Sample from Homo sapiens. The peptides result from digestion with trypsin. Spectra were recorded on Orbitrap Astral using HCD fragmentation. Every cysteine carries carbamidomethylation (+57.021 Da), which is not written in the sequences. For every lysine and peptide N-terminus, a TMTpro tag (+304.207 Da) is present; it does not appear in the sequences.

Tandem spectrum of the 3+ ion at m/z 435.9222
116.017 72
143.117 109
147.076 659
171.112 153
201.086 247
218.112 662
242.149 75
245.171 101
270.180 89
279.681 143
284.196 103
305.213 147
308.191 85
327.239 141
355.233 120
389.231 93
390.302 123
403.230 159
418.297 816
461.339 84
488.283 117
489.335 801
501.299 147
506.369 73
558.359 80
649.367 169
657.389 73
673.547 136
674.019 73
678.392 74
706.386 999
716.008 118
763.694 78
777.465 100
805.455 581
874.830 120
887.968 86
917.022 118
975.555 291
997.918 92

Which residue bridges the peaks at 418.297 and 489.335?
The residue matching the gap of 71.038 is alanine (A), residue mass 71.037.

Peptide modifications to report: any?
None.

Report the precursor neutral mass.
1304.745 Da = 3 × (m/z − 1.00728).

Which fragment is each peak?
mz,ion
147.076,y1 +Q
218.112,y2 +A
501.299,y5 +IGI
657.389,y7 +GV
418.297,b1 +L
489.335,b2 +A
649.367,b3 +C
706.386,b4 +G
805.455,b5 +V
975.555,b7 +IG
201.086,y2-NH3
390.302,a1
461.339,a2
678.392,a4
143.117,internal IG-CO
171.112,internal IG
242.149,internal GIA
270.180,internal GVI
284.196,internal IGI
355.233,internal IGIA
305.213,cleaved tag

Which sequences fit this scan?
{"LACGVIGIAQ": 0.99}

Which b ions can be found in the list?
b1, b2, b3, b4, b5 and b7.

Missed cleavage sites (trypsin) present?
Count: 0.

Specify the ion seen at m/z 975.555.
m/z 975.555 is b7: the first 7 residues (LACGVIG), charge 1+.